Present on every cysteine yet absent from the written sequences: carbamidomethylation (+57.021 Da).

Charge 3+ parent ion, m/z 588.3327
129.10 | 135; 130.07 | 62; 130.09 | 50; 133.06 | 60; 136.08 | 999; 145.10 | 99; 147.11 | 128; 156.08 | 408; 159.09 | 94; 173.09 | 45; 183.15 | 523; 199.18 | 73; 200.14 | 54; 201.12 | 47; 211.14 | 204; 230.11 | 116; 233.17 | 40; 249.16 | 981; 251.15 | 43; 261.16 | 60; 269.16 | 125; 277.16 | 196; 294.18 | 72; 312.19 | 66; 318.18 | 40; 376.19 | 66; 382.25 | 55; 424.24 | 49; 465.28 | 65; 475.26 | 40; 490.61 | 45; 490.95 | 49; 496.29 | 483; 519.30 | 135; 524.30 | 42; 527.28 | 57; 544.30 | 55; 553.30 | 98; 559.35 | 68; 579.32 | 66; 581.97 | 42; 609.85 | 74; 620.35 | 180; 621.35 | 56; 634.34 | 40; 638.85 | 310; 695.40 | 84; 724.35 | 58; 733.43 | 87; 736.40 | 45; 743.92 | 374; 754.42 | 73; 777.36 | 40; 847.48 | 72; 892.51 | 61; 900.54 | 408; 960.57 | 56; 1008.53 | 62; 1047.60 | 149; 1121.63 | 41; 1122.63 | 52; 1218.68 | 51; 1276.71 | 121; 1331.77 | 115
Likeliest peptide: YLPITQSLNITHLIH
Match confidence: 0.99
Molecular formula: C82H131N21O22 | Theoretical neutral mass: 1761.9778 Da | Mass error: -0.8 ppm | Matched intensity: 69% | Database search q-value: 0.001 | Protein's organism: Saccharomyces cerevisiae
Marked peaks: y_1+ at 156.08, y_2+ at 269.16, y_3+ at 382.25, y_4+ at 519.30, y_5+ at 620.35, y_7+ at 847.48, y_7++ at 424.24, y_8+ at 960.57, y_9+ at 1047.60, y_9++ at 524.30, y_11+ at 1276.71, y_11++ at 638.85, y_12++ at 695.40, y_13++ at 743.92, y_13+++ at 496.29, b_2+ at 277.16, y_2-H2O+ at 251.15, y_10-H2O++ at 579.32, a_2+ at 249.16, internal-LP-CO at 183.15, internal-SL at 201.12, internal-LP at 211.14, internal-TQ at 230.11, internal-PIT-H2O at 294.18, internal-PIT at 312.19, internal-ITHL at 465.28, internal-PITQS at 527.28, imm Y at 136.08

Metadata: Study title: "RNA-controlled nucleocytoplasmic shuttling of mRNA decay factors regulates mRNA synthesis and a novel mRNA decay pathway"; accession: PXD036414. Sample origin: Saccharomyces cerevisiae. Sample conditions: treatment: anti-FLAG pull-down (bait Xrn1-FLAG); extract: SDS-PAGE in-gel tryptic digest. Proteolytic enzyme: trypsin. The peptide ions were fragmented by HCD; the mass spectrometer was Q Exactive.